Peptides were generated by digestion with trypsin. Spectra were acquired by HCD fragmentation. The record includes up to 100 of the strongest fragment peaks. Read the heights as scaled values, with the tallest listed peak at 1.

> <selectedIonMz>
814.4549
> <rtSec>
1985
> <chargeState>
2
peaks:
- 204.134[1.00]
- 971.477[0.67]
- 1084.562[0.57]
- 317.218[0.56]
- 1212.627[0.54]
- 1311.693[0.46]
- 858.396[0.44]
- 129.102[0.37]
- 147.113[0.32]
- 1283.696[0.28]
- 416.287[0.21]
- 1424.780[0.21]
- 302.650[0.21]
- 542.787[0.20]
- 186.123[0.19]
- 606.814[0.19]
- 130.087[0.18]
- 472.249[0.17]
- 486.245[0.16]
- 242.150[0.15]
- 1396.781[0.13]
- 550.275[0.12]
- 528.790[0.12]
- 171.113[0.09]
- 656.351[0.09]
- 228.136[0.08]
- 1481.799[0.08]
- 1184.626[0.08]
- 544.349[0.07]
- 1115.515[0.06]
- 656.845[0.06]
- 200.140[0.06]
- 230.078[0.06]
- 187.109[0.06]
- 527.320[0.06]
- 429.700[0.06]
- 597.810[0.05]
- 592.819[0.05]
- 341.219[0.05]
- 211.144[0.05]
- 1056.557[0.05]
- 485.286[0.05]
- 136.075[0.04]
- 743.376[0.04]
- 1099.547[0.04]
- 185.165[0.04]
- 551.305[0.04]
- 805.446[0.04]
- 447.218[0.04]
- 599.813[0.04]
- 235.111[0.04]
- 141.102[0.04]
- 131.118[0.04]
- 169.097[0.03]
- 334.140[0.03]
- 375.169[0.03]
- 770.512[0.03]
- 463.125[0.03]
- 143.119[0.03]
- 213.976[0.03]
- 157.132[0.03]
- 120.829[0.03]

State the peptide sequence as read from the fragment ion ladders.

Converting the precursor at m/z 814.4549 (2+) to neutral mass gives 1626.895 Da.

y ladder, read from the C-terminal end, beginning with water plus a proton (19.018):
y1 147.113: +128.095 = K
y2 204.134: +57.021 = G
y3 317.218: +113.084 = L/I
y4 416.287: +99.069 = V
y5 544.349: +128.062 = Q
y7 770.512: +226.163 = tentatively L/I + L/I
Taking the last y ion from MH+ leaves 857.39 = a gap of unknown composition

b series, read from the N-terminus, beginning at a proton (1.007):
b2 171.113: +170.106 = a mass that would fit A + V, or G + L/I
b3 228.136: +57.023 = G
b5 485.286: +257.150 = a mass that would fit E + K, or R + T
b7 743.376: +258.090 = tentatively E + E
b8 858.396: +115.020 = D
b9 971.477: +113.081 = L/I
b10 1084.562: +113.085 = L/I
b11 1212.627: +128.065 = Q
b12 1311.693: +99.066 = V
b13 1424.780: +113.087 = L/I
b14 1481.799: +57.019 = G
MH+ less water exceeds the last b ion by 128.09, corresponding to K

Reading, N- to C-terminus: {170.106}G{257.150}{258.090}DLLQVLGK (unresolved stretches are given as masses). Read L as L or I.

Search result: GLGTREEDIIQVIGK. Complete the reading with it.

GL weighs 170.106, for the gap of 170.106.
TR weighs 257.149, for the gap of 257.150.
EE weighs 258.085, for the gap of 258.090.
Whole peptide: calculated 1626.894 Da, measured 1626.895.

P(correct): 0.99
Interpreted peaks: 204.134 -> y2, 971.477 -> b9, 1084.562 -> b10, 317.218 -> y3, 1212.627 -> b11, 1311.693 -> b12, 858.396 -> b8, 129.102 -> y1-H2O, 147.113 -> y1, 1283.696 -> a12, 416.287 -> y4, 1424.780 -> b13, 542.787 -> b10++, 186.123 -> y2-H2O, 606.814 -> b11++, 130.087 -> y1-NH3, 486.245 -> b9++, 242.150 -> internal IQ, 1396.781 -> a13, 171.113 -> b2, 656.351 -> b12++, 228.136 -> b3, 1481.799 -> b14, 1184.626 -> a11, 544.349 -> y5, 200.140 -> a3, 187.109 -> y2-NH3, 527.320 -> y5-NH3, 429.700 -> b8++, 597.810 -> b11-H2O++, 341.219 -> internal IQV, 485.286 -> b5, 743.376 -> b7, 805.446 -> prec-H2O++, 770.512 -> y7, 143.119 -> a2